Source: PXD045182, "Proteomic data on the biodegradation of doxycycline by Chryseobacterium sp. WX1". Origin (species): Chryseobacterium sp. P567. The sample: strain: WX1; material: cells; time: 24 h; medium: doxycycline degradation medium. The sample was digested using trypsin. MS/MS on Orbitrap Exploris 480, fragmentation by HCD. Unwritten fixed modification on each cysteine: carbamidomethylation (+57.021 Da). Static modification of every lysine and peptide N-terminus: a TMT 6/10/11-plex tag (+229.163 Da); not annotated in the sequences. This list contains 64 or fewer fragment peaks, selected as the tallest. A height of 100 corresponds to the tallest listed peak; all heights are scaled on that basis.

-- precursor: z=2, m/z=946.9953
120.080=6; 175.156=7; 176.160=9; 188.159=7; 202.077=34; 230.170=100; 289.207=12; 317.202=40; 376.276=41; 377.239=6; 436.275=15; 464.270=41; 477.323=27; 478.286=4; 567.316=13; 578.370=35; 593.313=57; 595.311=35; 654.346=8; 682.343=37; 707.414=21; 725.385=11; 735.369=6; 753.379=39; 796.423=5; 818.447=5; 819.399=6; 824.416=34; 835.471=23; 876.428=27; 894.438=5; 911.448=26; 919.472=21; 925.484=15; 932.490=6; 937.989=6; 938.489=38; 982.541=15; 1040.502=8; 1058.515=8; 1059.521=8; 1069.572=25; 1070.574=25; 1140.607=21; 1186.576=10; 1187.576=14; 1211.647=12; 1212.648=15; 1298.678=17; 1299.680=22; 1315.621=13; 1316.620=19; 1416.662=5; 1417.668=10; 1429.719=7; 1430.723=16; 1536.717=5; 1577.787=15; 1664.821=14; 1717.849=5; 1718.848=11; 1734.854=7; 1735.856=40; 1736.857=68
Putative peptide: SFMSAASFQETTK
Match probability: 0.99
Mods: only the fixed ones | Elemental formula: C78[13C]8H135N17[15N]2O26S | Monoisotopic mass: 1891.9755 Da | Intensity explained: 69% | Bond coverage: 12 of 12 | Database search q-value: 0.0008
Ions assigned:
y1	376.276
y2	477.323
y3	578.370
y4	707.414
y5	835.471
y6	982.541
y7	1069.572
y8	1140.607
y9	1211.647
y10	1298.678
y11	1429.719
b1	317.202
b2	464.270
b3	595.311
b4	682.343
b5	753.379
b6	824.416
b7	911.448
b8	1058.515
b9	1186.576
b10	1315.621
b11	1416.662
y5-NH3	818.447
b5-H2O	735.369
b8-H2O	1040.502
a1	289.207
a2	436.275
a3	567.316
a4	654.346
a5	725.385
a6	796.423
precursor-H2O(2+)	937.989
precursor-NH3(2+)	938.489
Imm-F	120.080
whole tag	230.170
b8 iso1	1059.521
y7 iso1	1070.574
b9 iso1	1187.576
y9 iso1	1212.648
y10 iso1	1299.680
b10 iso1	1316.620